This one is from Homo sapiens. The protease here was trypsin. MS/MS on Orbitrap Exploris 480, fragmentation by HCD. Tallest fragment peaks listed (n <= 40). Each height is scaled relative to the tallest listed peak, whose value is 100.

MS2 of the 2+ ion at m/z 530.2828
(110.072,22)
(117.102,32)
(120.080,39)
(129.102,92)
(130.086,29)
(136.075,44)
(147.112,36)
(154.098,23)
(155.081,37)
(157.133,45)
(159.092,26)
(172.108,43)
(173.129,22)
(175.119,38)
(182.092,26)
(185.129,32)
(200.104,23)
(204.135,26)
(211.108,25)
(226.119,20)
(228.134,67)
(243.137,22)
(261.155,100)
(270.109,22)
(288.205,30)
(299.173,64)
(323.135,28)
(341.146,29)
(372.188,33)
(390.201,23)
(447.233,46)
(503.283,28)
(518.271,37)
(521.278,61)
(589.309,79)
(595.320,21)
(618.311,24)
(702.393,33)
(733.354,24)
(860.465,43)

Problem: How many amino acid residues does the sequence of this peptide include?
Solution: Number of residues: 11.

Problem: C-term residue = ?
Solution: Lysine, K.

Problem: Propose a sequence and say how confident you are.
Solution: QASALAAWGGK
ID confidence: confident, 99%

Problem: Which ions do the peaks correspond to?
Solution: {"261.155": "y(3)", "129.102": "y(1)-H2O", "589.309": "y(6)", "521.278": "precursor-H2O++", "447.233": "y(4)", "157.133": "internal AL-CO", "860.465": "y(9)", "172.108": "a(2)", "518.271": "y(5)", "147.112": "y(1)", "702.393": "y(7)", "185.129": "internal AL", "341.146": "b(4)-NH3", "130.086": "y(1)-NH3", "159.092": "immonium W", "204.135": "y(2)", "182.092": "b(2)-H2O", "200.104": "b(2)", "270.109": "b(3)-NH3", "595.320": "b(7)-H2O"}

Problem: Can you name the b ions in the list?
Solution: b2.

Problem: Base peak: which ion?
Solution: The annotation at m/z 261.155 is y(3), which stands for the last 3 residues (GGK), charge 1+.